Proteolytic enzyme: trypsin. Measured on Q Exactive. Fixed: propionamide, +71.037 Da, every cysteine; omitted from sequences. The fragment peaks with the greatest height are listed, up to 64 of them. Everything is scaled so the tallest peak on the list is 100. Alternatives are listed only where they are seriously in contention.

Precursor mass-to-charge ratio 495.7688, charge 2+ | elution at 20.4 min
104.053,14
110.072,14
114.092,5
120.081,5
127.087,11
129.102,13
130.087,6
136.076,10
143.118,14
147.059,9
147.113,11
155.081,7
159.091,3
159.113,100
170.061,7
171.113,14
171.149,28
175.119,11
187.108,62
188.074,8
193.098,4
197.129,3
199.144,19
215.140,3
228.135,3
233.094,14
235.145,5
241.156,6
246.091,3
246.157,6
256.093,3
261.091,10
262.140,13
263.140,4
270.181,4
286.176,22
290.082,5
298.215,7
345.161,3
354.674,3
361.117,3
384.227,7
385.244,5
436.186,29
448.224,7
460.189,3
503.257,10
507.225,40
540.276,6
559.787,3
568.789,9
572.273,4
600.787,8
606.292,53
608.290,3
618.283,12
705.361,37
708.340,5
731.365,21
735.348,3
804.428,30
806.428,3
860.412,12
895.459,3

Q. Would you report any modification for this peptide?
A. No reportable modification.

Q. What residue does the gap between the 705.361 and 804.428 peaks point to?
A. The gap is 99.067, which matches valine (V), residue mass 99.068.

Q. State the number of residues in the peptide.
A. It has 9 residues.

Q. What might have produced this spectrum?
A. SVVVVACDK
Match confidence: high

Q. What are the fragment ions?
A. 129.102 y1-H2O; 130.087 y1-NH3; 143.118 int VA-CO; 147.113 y1; 159.113 a2; 171.113 int VA; 171.149 int VV-CO; 187.108 b2; 199.144 int VV; 246.091 int AC; 262.140 y2; 270.181 int VVA; 286.176 b3; 290.082 int CD; 298.215 int VVV; 345.161 int VAC; 361.117 int ACD; 385.244 b4; 436.186 y3; 460.189 int VACD; 507.225 y4; 606.292 y5; 705.361 y6; 804.428 y7

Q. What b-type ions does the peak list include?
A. b2, b3 and b4.

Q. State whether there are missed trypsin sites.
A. None.

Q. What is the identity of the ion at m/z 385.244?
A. The peak at m/z 385.244 is the ion b4, which here means the first 4 residues (SVVV), charge 1+.